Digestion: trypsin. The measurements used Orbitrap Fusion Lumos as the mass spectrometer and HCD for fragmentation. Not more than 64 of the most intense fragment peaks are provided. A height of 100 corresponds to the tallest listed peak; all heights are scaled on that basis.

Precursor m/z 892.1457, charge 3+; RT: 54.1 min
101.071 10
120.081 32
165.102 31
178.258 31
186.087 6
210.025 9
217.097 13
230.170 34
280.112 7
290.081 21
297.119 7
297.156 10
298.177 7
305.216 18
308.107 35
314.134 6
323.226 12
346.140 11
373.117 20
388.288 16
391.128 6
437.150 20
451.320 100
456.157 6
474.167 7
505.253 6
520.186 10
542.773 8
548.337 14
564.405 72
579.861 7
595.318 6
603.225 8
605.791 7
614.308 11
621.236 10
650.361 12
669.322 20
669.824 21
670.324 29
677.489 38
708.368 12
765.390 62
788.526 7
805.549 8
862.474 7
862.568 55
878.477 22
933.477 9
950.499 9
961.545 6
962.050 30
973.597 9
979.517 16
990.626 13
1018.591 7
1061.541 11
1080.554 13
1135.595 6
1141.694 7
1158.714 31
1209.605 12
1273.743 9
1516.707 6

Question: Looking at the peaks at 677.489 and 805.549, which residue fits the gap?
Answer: Delta = 128.060; match: glutamine (Q) (residue mass 128.059).

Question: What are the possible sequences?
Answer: FC[Carbamidomethyl]ETTIGC[Carbamidomethyl]K[TMTpro]DPAQGQLLK[TMTpro] (0.99)

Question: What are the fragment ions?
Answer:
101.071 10 Q immonium
120.081 32 F immonium
165.102 31 ?
178.258 31 ?
186.087 6 internal QG
210.025 9 ?
217.097 13 ?
230.170 34 ?
280.112 7 a2
290.081 21 internal C[Carbamidomethyl]E
297.119 7 ?
297.156 10 internal PAQ
298.177 7 ?
305.216 18 whole tag
308.107 35 b2
314.134 6 ?
323.226 12 ?
346.140 11 ?
373.117 20 internal C[Carbamidomethyl]ET-H2O
388.288 16 ?
391.128 6 internal C[Carbamidomethyl]ET
437.150 20 b3
451.320 100 y1
456.157 6 ?
474.167 7 ?
505.253 6 ?
520.186 10 b4-H2O
542.773 8 ?
548.337 14 internal K[TMTpro]D
564.405 72 y2
579.861 7 y8^2+
595.318 6 internal PAQGQL
603.225 8 ?
605.791 7 ?
614.308 11 ?
621.236 10 b5-H2O
650.361 12 internal GC[Carbamidomethyl]K[TMTpro]
669.322 20 ?
669.824 21 ?
670.324 29 ?
677.489 38 y3
708.368 12 internal C[Carbamidomethyl]K[TMTpro]D
765.390 62 internal GC[Carbamidomethyl]K[TMTpro]D
788.526 7 y4-NH3
805.549 8 y4
862.474 7 ?
862.568 55 y5
878.477 22 ?
933.477 9 ?
950.499 9 ?
961.545 6 ?
962.050 30 y12^2+
973.597 9 y6-NH3
979.517 16 ?
990.626 13 y6
1018.591 7 y13^2+
1061.541 11 ?
1080.554 13 ?
1135.595 6 ?
1141.694 7 y8-NH3
1158.714 31 y8
1209.605 12 ?
1273.743 9 y9
1516.707 6 b10

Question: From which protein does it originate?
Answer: Glycerol-3-phosphate dehydrogenase [NAD(+)], cytoplasmic (Gpd1, P13707), residues 161 to 178.